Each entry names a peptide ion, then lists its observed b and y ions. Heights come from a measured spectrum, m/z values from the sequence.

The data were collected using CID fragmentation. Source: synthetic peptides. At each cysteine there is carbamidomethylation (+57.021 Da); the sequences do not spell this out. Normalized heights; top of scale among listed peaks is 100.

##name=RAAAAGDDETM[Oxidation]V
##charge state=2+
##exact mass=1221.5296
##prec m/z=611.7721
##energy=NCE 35
peak_mz, rel. int. [%], label
1105.458, 2, b11
995.399, 3, y10
958.422, 29, b10
924.362, 2, y9
857.375, 22, b9
853.324, 8, y8
782.287, 7, y7
728.332, 5, b8
725.266, 2, y6
553.233, 100, b11^2+
498.278, 5, b6
495.212, 3, y4
479.715, 6, b10^2+
441.257, 10, b5
370.220, 7, b4
366.169, 8, y3
299.183, 2, b3
265.122, 12, y2
249.643, 2, b6^2+
228.146, 2, b2
//

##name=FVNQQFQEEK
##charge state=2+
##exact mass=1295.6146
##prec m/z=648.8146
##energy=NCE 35
peak_mz, rel. int. [%], label
1150.516, 11, b9
1149.553, 2, y9
1050.485, 93, y8
1021.474, 9, b8
936.442, 27, y7
892.431, 13, b7
808.384, 47, y6
764.373, 11, b6
680.325, 55, y5
617.304, 26, b5
533.257, 28, y4
525.746, 100, y8^2+
489.246, 12, b4
468.725, 3, y7^2+
405.198, 19, y3
404.695, 1, y6^2+
361.187, 12, b3
276.155, 10, y2
247.144, 18, b2
//

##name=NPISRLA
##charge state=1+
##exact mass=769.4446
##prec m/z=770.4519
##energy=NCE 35
peak_mz, rel. int. [%], label
681.404, 45, b6
656.409, 20, y6
568.320, 100, b5
559.356, 9, y5
446.272, 9, y4
412.219, 17, b4
359.240, 8, y3
325.187, 24, b3
//